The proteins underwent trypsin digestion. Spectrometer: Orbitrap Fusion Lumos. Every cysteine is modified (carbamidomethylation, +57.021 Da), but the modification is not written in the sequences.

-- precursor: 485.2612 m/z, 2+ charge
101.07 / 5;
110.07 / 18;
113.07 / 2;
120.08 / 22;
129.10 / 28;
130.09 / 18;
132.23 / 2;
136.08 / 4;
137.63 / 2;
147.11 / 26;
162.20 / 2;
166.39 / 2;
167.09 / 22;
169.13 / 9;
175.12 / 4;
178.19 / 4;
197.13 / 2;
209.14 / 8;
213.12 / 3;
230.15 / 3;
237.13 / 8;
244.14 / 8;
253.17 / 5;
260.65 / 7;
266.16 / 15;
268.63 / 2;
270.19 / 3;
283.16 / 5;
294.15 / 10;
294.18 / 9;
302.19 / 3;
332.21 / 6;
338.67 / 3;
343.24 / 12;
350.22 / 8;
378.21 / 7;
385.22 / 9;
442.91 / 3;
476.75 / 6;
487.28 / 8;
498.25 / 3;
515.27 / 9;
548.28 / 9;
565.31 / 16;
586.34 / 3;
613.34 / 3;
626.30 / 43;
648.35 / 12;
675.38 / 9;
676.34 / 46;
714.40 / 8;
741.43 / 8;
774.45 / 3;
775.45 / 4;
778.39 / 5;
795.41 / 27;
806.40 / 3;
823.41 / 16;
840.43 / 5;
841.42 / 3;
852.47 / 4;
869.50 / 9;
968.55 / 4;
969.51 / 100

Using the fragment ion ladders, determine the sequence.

The precursor at m/z 485.2612, charge 2+, has a neutral mass of 968.508 Da.

b ladder, read from the N-terminal end, beginning with a proton (1.007):
b2 270.19: +269.18 = possibly L/I + R
b3 385.22: +115.03 = D
b4 548.28: +163.06 = Y
b5 676.34: +128.06 = Q
b6 823.41: +147.07 = F
Step from the last b ion to MH+ less water: 128.09 = K

What the steps support is (269.18 Da)DYQFK; they leave the rest open.

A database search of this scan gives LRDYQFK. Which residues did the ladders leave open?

269.18 Da is LR, whose residues add up to 269.185.
Whole peptide: calculated 968.508 Da, measured 968.508.

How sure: strong, 90%
Labelled peaks: imm(Q) 101.07 | imm(F) 120.08 | y1-H2O 129.10 | y1-NH3 130.09 | imm(Y) 136.08 | y1 147.11 | b2-NH3 253.17 | b2 270.19 | y2 294.18 | b5^2 338.67 | b3 385.22 | prec-NH3^2 476.75 | b4 548.28 | a5 648.35 | b5 676.34 | a6 795.41 | b6 823.41 | prec 969.51